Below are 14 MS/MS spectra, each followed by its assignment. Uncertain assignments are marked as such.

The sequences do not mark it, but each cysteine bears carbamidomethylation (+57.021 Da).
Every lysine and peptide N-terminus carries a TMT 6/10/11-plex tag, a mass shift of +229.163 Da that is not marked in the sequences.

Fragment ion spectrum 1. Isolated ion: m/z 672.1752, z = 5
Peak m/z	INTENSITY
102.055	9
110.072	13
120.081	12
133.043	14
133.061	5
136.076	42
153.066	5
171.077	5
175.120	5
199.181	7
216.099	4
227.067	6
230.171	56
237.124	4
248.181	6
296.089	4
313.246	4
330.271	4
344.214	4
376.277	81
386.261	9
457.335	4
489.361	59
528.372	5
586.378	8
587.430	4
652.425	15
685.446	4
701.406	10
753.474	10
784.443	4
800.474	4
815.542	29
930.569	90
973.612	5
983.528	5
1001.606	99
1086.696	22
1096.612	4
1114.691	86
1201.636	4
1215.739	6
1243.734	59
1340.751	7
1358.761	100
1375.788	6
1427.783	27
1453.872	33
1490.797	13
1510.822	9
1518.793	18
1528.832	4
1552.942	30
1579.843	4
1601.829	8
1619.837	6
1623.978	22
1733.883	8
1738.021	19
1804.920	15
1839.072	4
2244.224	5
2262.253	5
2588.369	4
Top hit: KLDDAIEDCTNAVKLDDTYIK (high, 99%)
From protein: DnaJ homolog subfamily C member 7 (DNAJC7, Q99615); Location: 309-329; Neutral mass: 3355.840 Da
Fragment ions: 1358.761 is b8 | 1001.606 is b5 | 930.569 is b4 | 1114.691 is b6 | 376.277 is y1 | 1243.734 is b7 | 489.361 is y2 | 230.171 is cleaved tag | 136.076 is imm Y | 1453.872 is y8 | 1552.942 is y9 | 815.542 is b3 | 1623.978 is y10 | 1086.696 is a6 | 1738.021 is y11 | 1518.793 is b9 | 652.425 is y3 | 1804.920 is b12 | 133.043 is imm C(cam) | 1490.797 is a9 | 701.406 is int(KLDD) | 753.474 is y4 | 102.055 is imm E | 1733.883 is b11 | 586.378 is int(KLD) | 1601.829 is b10-H2O | 1340.751 is b8-H2O | 1619.837 is b10 | 1215.739 is a7 | 973.612 is a5 | 2244.224 is b14-NH3 | 528.372 is int(AVK) | 983.528 is y6 | 457.335 is int(VK) | 1839.072 is y12 | 587.430 is b1 | 1096.612 is y7 | 216.099 is int(TN) | 685.446 is int(VKLD)

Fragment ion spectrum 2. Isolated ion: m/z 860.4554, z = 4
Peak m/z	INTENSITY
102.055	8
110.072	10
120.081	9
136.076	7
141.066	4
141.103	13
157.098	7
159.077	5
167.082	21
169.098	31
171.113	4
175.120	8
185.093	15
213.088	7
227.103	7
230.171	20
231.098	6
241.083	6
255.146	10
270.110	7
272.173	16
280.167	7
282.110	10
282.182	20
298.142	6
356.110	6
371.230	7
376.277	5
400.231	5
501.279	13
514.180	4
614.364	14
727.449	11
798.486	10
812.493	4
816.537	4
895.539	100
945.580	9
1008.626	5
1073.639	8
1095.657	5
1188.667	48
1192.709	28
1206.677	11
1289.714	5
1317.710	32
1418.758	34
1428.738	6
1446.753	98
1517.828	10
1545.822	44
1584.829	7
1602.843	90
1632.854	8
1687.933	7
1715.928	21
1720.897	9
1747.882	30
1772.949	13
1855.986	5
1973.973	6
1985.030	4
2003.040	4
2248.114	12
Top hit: KTQEQDEEVGLGTEEDPSLPALLTQPR (high, 99%)
From protein: DNA-directed RNA polymerase I subunit RPA1 (POLR1A, O95602); Location: 1458-1484; Neutral mass: 3437.792 Da
Fragment ions: 895.539 is y8 | 1446.753 is b8 | 1602.843 is b10 | 1188.667 is b6 | 1545.822 is b9 | 1418.758 is y13-H2O | 1317.710 is b7 | 169.098 is int(PA) | 1192.709 is y11 | 167.082 is int(PS-H2O) | 1715.928 is b11 | 282.182 is int(LPA) | 230.171 is cleaved tag | 272.173 is y2 | 185.093 is int(PS) | 614.364 is y5 | 1772.949 is b12 | 501.279 is y4 | 141.103 is int(PA-CO) | 727.449 is y6 | 255.146 is y2-NH3 | 798.486 is y7 | 1517.828 is a9 | 945.580 is b4 | 102.055 is imm E | 175.120 is y1 | 1632.854 is b26^2 | 1073.639 is b5 | 157.098 is int(VG) | 1584.829 is b10-H2O | 213.088 is int(DP) | 1687.933 is a11 | 1428.738 is b8-H2O | 231.098 is int(TE) | 400.231 is y3 | 1289.714 is y12-H2O | 1855.986 is b13-H2O | 1008.626 is y9 | 159.077 is int(GT) | 1095.657 is y10 | 1985.030 is b14-H2O | 171.113 is int(GL) | 2003.040 is b14 | 141.066 is int(GT-H2O) | 816.537 is b3

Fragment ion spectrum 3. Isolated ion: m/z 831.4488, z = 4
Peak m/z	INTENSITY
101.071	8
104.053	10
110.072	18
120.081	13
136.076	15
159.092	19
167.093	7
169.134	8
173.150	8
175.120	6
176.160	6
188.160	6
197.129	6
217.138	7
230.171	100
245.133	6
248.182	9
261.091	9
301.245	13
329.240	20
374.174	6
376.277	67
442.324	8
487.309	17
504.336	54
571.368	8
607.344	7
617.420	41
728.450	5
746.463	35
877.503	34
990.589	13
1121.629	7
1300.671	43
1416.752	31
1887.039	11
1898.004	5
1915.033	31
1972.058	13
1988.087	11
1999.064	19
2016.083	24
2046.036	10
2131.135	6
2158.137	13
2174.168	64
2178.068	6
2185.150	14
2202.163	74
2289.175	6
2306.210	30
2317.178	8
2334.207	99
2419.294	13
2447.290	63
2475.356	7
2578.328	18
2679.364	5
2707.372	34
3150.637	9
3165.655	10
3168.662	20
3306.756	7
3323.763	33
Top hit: VIETNRENDKQETWMLMELQK (high, 99%)
From protein: Desmoplakin (DSP, P15924); Location: 654-674; Neutral mass: 3321.766 Da
Fragment ions: 230.171 is cleaved tag | 2202.163 is b14 | 376.277 is y1 | 2174.168 is a14 | 504.336 is y2 | 1300.671 is b9 | 617.420 is y3 | 746.463 is y4 | 877.503 is y5 | 1915.033 is b12 | 2016.083 is b13 | 329.240 is b1 | 1999.064 is b13-NH3 | 159.092 is imm W | 487.309 is y2-NH3 | 2185.150 is b14-NH3 | 990.589 is y6 | 301.245 is a1 | 1988.087 is a13 | 1887.039 is a12 | 104.053 is imm M | 261.091 is int(ME) | 571.368 is b3 | 442.324 is b2 | 101.071 is imm Q | 1121.629 is y7 | 217.138 is int(ML-CO) | 374.174 is int(LME) | 245.133 is int(ML) | 728.450 is y4-H2O | 1898.004 is b12-NH3

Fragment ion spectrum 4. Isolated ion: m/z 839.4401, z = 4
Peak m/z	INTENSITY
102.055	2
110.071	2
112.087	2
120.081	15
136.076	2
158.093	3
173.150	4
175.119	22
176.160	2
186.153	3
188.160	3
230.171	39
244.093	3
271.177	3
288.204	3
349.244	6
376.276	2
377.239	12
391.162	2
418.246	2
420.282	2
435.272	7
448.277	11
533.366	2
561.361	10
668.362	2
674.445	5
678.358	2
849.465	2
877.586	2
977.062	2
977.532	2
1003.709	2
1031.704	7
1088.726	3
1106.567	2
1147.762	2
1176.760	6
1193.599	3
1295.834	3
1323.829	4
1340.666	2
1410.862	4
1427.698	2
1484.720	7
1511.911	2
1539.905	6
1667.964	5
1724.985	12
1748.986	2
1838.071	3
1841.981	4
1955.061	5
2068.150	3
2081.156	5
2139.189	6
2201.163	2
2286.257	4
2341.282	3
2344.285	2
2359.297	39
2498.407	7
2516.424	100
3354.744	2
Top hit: GYAFIEFASFEDAKEALNSCNKR (low, 60%)
Neutral mass: 3353.731 Da
Fragment ions: 230.171 is cleaved tag | 175.119 is y1 | 120.081 is imm F | 158.093 is y1-NH3 | 102.055 is imm E | 136.076 is imm Y | 668.362 is b4 | 3354.744 is parent | 1748.986 is y11 | 112.087 is imm R-NH3

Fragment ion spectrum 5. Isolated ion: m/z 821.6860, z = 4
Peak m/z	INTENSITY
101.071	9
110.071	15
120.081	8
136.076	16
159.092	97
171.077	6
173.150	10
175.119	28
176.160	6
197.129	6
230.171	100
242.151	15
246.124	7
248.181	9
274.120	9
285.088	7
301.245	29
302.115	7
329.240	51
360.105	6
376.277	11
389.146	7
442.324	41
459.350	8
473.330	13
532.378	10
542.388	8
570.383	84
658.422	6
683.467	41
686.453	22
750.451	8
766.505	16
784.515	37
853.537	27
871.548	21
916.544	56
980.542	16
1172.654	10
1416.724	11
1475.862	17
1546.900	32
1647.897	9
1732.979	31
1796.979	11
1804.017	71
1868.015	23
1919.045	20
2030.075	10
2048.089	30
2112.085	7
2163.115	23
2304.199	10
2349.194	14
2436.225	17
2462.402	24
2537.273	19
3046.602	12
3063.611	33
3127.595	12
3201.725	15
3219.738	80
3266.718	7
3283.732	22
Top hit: VLQLTSWDEDAWASKDTEAM(+15.99)KR (high, 99%)
From protein: Vinculin (VCL, P18206); Location: 247-268; Neutral mass: 3282.715 Da
Fragment ions: 230.171 is cleaved tag | 159.092 is imm W | 570.383 is b3 | 1804.017 is y12-CH4SO | 916.544 is y6-CH4SO | 329.240 is b1 | 683.467 is b4 | 442.324 is b2 | 784.515 is b5 | 1546.900 is y10-CH4SO | 1732.979 is y11-CH4SO | 2048.089 is y14-CH4SO | 301.245 is a1 | 175.119 is y1 | 853.537 is b6-H2O | 2163.115 is y15-CH4SO | 1868.015 is y12 | 3283.732 is parent | 686.453 is y4-CH4SO | 871.548 is b6 | 1919.045 is y13-CH4SO | 2537.273 is y18-CH4SO | 1475.862 is y9-CH4SO | 2436.225 is y17-CH4SO | 980.542 is y6 | 766.505 is b5-H2O | 242.151 is int(LQ) | 2349.194 is y16-CH4SO | 1416.724 is b10 | 1796.979 is y11 | 1172.654 is b8 | 2304.199 is b16 | 532.378 is y2 | 274.120 is int(SW) | 101.071 is imm Q | 750.451 is y4 | 542.388 is a3 | 302.115 is int(WD) | 2112.085 is y14 | 246.124 is int(SW-CO) | 389.146 is int(SWD) | 360.105 is int(DED)

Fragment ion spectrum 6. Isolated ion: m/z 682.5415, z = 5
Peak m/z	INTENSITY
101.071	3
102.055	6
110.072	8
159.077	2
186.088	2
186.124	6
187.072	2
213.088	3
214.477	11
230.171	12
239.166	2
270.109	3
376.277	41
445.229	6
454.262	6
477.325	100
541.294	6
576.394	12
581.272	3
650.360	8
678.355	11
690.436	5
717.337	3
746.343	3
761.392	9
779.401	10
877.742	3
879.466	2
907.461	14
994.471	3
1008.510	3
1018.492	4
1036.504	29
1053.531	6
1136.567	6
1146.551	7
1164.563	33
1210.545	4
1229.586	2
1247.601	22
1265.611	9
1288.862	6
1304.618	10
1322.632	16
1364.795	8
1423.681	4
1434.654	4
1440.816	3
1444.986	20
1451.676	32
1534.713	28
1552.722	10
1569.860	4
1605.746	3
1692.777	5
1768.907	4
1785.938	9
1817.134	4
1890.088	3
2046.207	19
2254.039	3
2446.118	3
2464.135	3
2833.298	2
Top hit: SHSHTQEQTGETASEEQRPGGPSANVTK (high, 99%)
From protein: RNA polymerase II-associated protein 1 (RPAP1, Q9BWH6); Location: 264-291; Neutral mass: 3407.671 Da
Fragment ions: 477.325 is y2 | 376.277 is y1 | 1164.563 is b8 | 1451.676 is b11 | 1036.504 is b7 | 1534.713 is b12-H2O | 1247.601 is b9-H2O | 1322.632 is b10 | 907.461 is b6 | 576.394 is y3 | 230.171 is cleaved tag | 678.355 is b4 | 779.401 is b5 | 1552.722 is b12 | 1304.618 is b10-H2O | 1785.938 is y15 | 1265.611 is b9 | 761.392 is b5-H2O | 110.072 is imm H | 650.360 is a4 | 1146.551 is b8-H2O | 541.294 is b3 | 102.055 is imm E | 454.262 is b2 | 1136.567 is a8 | 445.229 is b6-H2O^2 | 1692.777 is b14-H2O | 690.436 is y4 | 1434.654 is b11-NH3 | 1423.681 is a11 | 1569.860 is y13 | 1018.492 is b7-H2O | 1768.907 is y15-NH3 | 1605.746 is b13-H2O | 1440.816 is y12 | 2464.135 is b21 | 1008.510 is a7 | 2446.118 is b21-H2O | 101.071 is imm Q | 717.337 is b11-H2O^2 | 159.077 is int(TG) | 2833.298 is b25 | 187.072 is int(GE) | 186.088 is int(AN) | 879.466 is a6 | 239.166 is y2^2

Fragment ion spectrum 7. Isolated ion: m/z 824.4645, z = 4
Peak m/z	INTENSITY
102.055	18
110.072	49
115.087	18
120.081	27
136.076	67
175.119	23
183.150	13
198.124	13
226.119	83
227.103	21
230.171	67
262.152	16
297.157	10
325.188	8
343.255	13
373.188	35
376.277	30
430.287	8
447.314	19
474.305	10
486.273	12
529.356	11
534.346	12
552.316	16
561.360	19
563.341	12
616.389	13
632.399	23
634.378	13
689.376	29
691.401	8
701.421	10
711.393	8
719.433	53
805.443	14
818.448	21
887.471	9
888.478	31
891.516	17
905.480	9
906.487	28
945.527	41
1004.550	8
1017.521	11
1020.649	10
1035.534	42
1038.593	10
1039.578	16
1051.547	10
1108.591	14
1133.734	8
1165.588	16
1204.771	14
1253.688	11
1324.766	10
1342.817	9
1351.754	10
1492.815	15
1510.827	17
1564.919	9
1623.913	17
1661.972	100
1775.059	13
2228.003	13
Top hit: LGYAGNTEPQFIIPSCIAIKESAK (high, 99%)
From protein: Actin-related protein 3 (ACTR3, P61158); Location: 19-42; Neutral mass: 3293.829 Da
Fragment ions: 1661.972 is y11 | 136.076 is imm Y | 230.171 is cleaved tag | 1035.534 is b8 | 373.188 is int(PQF) | 888.478 is b7-H2O | 376.277 is y1 | 906.487 is b7 | 120.081 is imm F | 447.314 is y2 | 102.055 is imm E | 1204.771 is y7 | 805.443 is b6 | 343.255 is b1 | 1775.059 is y12 | 634.378 is b4 | 563.341 is b3 | 534.346 is y3 | 486.273 is int(PQFI) | 1017.521 is b8-H2O | 1020.649 is y5 | 1564.919 is y10 | 430.287 is y2-NH3 | 1133.734 is y6 | 691.401 is b5

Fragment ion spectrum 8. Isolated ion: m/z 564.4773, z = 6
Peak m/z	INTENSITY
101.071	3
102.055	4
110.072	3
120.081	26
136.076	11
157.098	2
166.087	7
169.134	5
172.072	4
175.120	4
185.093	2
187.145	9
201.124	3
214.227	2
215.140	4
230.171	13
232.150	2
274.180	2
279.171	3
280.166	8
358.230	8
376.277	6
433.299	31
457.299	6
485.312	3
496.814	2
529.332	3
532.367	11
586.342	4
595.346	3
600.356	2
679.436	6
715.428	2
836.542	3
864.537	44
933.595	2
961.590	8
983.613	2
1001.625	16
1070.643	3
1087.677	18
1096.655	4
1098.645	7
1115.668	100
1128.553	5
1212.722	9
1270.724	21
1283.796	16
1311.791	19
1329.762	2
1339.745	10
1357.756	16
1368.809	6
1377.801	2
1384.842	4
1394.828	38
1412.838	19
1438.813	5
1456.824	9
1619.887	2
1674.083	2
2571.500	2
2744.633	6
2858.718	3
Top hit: KYGGPPPDSVYSGQQPSVGTEIFVGK (fairly high, 90%)
From protein: Heterogeneous nuclear ribonucleoprotein Q (SYNCRIP, O60506); Location: 143-168; Neutral mass: 3380.820 Da
Fragment ions: 864.537 is b4 | 433.299 is y2 | 120.081 is imm F | 1270.724 is b8 | 1357.756 is b9 | 230.171 is cleaved tag | 136.076 is imm Y | 532.367 is y3 | 1339.745 is b9-H2O | 1456.824 is b10 | 961.590 is b5 | 376.277 is y1 | 679.436 is y4 | 1438.813 is b10-H2O | 102.055 is imm E | 101.071 is imm Q | 836.542 is a4 | 1619.887 is b11 | 1329.762 is a9 | 933.595 is a5

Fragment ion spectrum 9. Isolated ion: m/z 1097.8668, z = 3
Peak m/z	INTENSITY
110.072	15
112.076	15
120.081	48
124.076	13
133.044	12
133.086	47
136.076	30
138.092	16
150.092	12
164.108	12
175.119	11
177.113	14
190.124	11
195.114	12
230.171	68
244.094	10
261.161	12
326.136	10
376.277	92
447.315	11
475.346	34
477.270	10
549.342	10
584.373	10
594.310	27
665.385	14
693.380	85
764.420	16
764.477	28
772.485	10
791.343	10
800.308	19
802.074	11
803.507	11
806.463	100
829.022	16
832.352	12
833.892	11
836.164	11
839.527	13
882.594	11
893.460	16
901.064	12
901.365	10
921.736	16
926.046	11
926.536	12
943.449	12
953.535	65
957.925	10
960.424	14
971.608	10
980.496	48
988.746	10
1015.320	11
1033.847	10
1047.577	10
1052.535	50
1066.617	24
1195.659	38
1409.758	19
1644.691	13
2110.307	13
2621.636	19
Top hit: YSNVIFLEVDVDDCQDVASECEVK (high, 99%)
From protein: Thioredoxin (TXN, P10599); Location: 49-72; Neutral mass: 3290.579 Da
Fragment ions: 806.463 is b5 | 376.277 is y1 | 693.380 is b4 | 230.171 is cleaved tag | 953.535 is b6 | 120.081 is imm F | 980.496 is y6 | 1195.659 is b8 | 475.346 is y2 | 136.076 is imm Y | 594.310 is b3 | 1066.617 is b7 | 1409.758 is b10 | 764.420 is y4 | 893.460 is y5 | 665.385 is a4 | 261.161 is int(IF) | 133.044 is imm C(cam) | 244.094 is int(QD)

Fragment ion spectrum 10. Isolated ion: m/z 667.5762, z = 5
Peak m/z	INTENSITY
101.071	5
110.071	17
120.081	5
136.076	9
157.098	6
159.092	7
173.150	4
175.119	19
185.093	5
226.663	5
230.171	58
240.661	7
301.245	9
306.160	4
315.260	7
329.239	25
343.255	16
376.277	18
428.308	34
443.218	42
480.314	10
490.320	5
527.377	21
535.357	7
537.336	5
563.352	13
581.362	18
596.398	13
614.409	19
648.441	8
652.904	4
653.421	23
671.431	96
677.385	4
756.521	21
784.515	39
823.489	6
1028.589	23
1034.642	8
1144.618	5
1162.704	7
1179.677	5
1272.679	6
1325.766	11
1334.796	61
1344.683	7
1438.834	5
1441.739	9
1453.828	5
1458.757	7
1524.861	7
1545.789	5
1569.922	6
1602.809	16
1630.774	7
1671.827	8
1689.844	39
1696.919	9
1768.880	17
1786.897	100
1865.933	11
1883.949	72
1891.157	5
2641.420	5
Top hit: LHTLEEEKEELAQYQKWDK (high, 99%)
From protein: Structural maintenance of chromosomes protein 3 (SMC3, Q9UQE7); Location: 200-218; Neutral mass: 3332.845 Da
Fragment ions: 230.171 is cleaved tag | 376.277 is y1 | 581.362 is b3 | 110.071 is imm H | 343.255 is b1 | 563.352 is b3-H2O | 1325.766 is y6 | 480.314 is b2 | 1696.919 is b10 | 136.076 is imm Y | 1034.642 is y4 | 315.260 is a1 | 1162.704 is y5 | 159.092 is imm W | 240.661 is b2^2 | 1524.861 is y8 | 823.489 is b5 | 101.071 is imm Q | 1453.828 is y7 | 1438.834 is b8 | 677.385 is y3

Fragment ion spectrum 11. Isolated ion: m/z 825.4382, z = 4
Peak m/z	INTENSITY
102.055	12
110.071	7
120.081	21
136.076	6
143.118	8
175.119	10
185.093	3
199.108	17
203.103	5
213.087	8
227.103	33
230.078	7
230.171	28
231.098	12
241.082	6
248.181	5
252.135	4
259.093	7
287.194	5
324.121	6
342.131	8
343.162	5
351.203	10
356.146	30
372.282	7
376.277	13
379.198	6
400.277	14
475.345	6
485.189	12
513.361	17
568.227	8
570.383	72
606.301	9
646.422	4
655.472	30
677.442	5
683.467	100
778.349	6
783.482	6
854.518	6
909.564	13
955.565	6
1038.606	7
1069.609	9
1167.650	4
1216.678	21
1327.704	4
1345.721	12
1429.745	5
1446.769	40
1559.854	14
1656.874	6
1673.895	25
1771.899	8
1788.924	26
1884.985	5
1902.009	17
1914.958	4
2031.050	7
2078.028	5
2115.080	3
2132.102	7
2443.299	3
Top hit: GLLGLPEEETELDNLTEFNTAHNKR (high, 99%)
From protein: Nuclear inhibitor of protein phosphatase 1 (PPP1R8, Q12972); Location: 152-176; Neutral mass: 3297.724 Da
Fragment ions: 683.467 is b5 | 570.383 is b4 | 1446.769 is y10 | 227.103 is int(PE) | 655.472 is a5 | 356.146 is int(PEE) | 230.171 is cleaved tag | 1788.924 is y13 | 1673.895 is y12 | 120.081 is imm F | 1216.678 is y8 | 513.361 is b3 | 199.108 is int(PE-CO) | 1902.009 is y14 | 400.277 is b2 | 1559.854 is y11 | 909.564 is b7 | 485.189 is int(PEEE) | 231.098 is int(ET) | 1345.721 is y9 | 102.055 is imm E | 175.119 is y1 | 1069.609 is y7 | 1771.899 is y13-NH3 | 213.087 is int(ET-H2O) | 1038.606 is b8 | 259.093 is int(EE) | 2132.102 is y16 | 230.078 is int(DN) | 110.071 is imm H | 2031.050 is y15 | 372.282 is a2 | 783.482 is y4 | 1656.874 is y12-NH3 | 241.082 is int(EE-H2O) | 955.565 is y6 | 854.518 is y5 | 343.162 is int(LDN) | 287.194 is b1 | 1884.985 is y14-NH3 | 203.103 is int(ET-CO) | 1429.745 is y10-NH3 | 1167.650 is b9 | 1327.704 is y9-H2O | 646.422 is y3 | 2115.080 is y16-NH3

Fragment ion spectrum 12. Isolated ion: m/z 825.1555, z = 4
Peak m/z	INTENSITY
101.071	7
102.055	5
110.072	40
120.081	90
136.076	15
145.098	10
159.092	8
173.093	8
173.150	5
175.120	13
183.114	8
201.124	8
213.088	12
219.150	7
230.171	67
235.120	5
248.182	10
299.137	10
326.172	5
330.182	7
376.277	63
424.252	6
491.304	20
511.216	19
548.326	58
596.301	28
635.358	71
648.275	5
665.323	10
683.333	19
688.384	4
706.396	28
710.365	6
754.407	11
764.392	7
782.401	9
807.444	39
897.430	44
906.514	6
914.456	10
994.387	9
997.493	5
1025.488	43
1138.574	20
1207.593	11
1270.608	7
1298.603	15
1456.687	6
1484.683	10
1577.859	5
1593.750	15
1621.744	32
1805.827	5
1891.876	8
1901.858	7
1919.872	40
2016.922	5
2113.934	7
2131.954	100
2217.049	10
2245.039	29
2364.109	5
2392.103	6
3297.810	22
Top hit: GHGDSVDQLCWHPSNPDLFVTASGDK (high, 99%)
From protein: THO complex subunit 3 (THOC3, Q96J01); Location: 97-122; Neutral mass: 3296.593 Da
Fragment ions: 2131.954 is b17 | 120.081 is imm F | 635.358 is y4 | 230.171 is cleaved tag | 376.277 is y1 | 548.326 is y3 | 897.430 is b7 | 1025.488 is b8 | 110.072 is imm H | 1919.872 is b15 | 807.444 is y6 | 1621.744 is b12 | 2245.039 is b18 | 706.396 is y5 | 596.301 is b4 | 491.304 is y2 | 1138.574 is b9 | 511.216 is int(PSNPD) | 683.333 is b5 | 1298.603 is b10 | 1593.750 is a12 | 213.088 is int(PD) | 754.407 is a6 | 145.098 is int(TA-CO) | 299.137 is int(PSN) | 2217.049 is a18 | 1484.683 is b11 | 665.323 is b5-H2O | 782.401 is b6 | 1891.876 is a15 | 173.093 is int(TA) | 201.124 is int(VT) | 183.114 is int(VT-H2O) | 159.092 is imm W | 1901.858 is b15-H2O | 101.071 is imm Q | 2113.934 is b17-H2O | 1270.608 is a10 | 764.392 is b6-H2O | 424.252 is b2 | 2392.103 is b19 | 1456.687 is a11 | 906.514 is y7 | 997.493 is a8 | 326.172 is int(PDL) | 2364.109 is a19 | 235.120 is int(HP) | 2016.922 is b16 | 1805.827 is b14 | 688.384 is y5-H2O

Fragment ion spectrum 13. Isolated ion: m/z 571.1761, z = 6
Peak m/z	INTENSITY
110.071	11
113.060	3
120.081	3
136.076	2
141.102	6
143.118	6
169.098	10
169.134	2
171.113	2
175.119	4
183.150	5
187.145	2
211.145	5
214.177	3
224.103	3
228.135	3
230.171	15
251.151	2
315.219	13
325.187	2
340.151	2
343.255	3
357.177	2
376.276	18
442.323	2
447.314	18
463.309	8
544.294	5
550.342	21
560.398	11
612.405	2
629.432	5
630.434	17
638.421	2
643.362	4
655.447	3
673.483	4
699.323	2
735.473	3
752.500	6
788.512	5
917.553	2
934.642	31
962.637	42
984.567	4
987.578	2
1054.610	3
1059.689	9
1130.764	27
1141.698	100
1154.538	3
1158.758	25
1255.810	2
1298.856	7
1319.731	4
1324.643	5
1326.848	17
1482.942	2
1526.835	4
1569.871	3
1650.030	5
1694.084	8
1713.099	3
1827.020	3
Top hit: LVGRPPLPVPAVGIGTVHLHQHEDILAK (high, 99%)
From protein: 2-oxoadipate dehydrogenase complex component E1 (DHTKD1, Q96HY7); Location: 889-916; Neutral mass: 3421.013 Da
Fragment ions: 962.637 is b7 | 934.642 is a7 | 1130.764 is a9 | 1158.758 is b9 | 376.276 is y1 | 447.314 is y2 | 1326.848 is b11 | 230.171 is cleaved tag | 110.071 is imm H | 560.398 is y3 | 1059.689 is b8 | 1298.856 is a11 | 752.500 is b5 | 788.512 is y5 | 673.483 is y4 | 1319.731 is y9 | 343.255 is b1 | 1569.871 is y11 | 228.135 is int(AVG) | 1827.020 is y14 | 735.473 is b5-NH3 | 655.447 is b4 | 1054.610 is y7 | 1482.942 is b13 | 917.553 is y6 | 325.187 is int(PAVG) | 638.421 is b4-NH3 | 1255.810 is b10 | 442.323 is b2

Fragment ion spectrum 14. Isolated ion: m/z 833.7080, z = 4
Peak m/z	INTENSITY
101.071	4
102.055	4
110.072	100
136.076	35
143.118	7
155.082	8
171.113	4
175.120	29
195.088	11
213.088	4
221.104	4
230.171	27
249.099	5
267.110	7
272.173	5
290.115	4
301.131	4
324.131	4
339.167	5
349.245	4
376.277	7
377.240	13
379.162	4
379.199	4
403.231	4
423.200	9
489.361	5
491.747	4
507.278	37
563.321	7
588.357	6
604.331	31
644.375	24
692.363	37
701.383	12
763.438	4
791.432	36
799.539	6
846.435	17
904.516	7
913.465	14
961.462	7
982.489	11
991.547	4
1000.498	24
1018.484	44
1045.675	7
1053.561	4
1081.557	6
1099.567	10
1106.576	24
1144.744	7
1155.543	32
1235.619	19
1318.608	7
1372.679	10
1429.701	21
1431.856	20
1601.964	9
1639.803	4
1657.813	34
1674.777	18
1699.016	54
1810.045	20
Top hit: YGGPPPDSVYSGVQPGIGTEVFVGKIPR (high, 99%)
From protein: Heterogeneous nuclear ribonucleoprotein R (HNRNPR, O43390); Location: 147-174; Neutral mass: 3330.803 Da
Fragment ions: 1699.016 is y14 | 507.278 is b3 | 136.076 is imm Y | 604.331 is b4 | 175.120 is y1 | 230.171 is cleaved tag | 1000.498 is b8 | 1431.856 is y11 | 1810.045 is y15-NH3 | 913.465 is b7 | 701.383 is b5 | 982.489 is b8-H2O | 1099.567 is b9 | 1601.964 is y13 | 1045.675 is y7 | 1144.744 is y8 | 799.539 is y5 | 1081.557 is b9-H2O | 272.173 is y2 | 101.071 is imm Q | 102.055 is imm E

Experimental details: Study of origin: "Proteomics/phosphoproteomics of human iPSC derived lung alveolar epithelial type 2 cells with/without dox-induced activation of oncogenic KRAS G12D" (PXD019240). This one is from Homo sapiens. Peptides were generated by digestion with trypsin. These spectra were measured on Q Exactive HF-X. Where isotope peaks gave a fragment's charge, it was converted to its singly charged m/z.